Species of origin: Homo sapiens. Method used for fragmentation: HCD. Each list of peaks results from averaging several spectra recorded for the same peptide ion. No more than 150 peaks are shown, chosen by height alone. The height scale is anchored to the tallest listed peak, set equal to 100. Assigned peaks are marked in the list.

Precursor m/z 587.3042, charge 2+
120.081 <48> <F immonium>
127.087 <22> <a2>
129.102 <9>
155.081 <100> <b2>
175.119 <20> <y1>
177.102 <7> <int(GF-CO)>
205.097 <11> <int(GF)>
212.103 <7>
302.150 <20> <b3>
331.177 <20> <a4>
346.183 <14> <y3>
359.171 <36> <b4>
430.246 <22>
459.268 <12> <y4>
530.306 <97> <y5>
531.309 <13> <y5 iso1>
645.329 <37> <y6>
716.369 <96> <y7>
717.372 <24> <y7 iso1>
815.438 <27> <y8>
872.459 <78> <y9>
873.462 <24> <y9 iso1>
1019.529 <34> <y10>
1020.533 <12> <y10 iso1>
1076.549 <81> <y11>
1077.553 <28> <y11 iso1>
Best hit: PGFGVADALGNR [99%]
PTMs: none
Monoisotopic mass: 1172.5938 Da
Intensity explained: 96%
Species: Homo sapiens